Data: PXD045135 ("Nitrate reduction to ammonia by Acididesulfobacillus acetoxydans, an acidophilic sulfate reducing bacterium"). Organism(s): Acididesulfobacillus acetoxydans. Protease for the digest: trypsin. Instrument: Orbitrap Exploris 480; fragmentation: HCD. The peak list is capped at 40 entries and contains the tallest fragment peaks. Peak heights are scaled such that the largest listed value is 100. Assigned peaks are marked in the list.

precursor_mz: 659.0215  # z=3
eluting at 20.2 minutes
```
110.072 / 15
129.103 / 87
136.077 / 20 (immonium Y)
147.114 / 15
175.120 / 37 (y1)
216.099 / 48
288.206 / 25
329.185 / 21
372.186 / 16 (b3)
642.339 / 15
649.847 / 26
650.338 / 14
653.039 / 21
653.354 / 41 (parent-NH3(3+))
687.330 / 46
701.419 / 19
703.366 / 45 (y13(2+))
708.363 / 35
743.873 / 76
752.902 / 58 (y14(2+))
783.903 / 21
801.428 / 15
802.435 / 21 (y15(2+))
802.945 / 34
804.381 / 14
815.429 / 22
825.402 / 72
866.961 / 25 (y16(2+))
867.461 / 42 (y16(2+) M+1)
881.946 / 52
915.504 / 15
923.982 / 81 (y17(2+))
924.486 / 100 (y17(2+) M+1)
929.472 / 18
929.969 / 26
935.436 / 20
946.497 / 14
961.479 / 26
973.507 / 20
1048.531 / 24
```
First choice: KNEVVGYVAQAGRAEVER, probability 0.90
Precursor error: +7.3 ppm
Share of listed intensity explained: 36%
Bond coverage: 6 of 17
From protein: L-glutamate gamma-semialdehyde dehydrogenase (DEACI_1914, A0A8S0X513)
Taxon: Acididesulfobacillus acetoxydans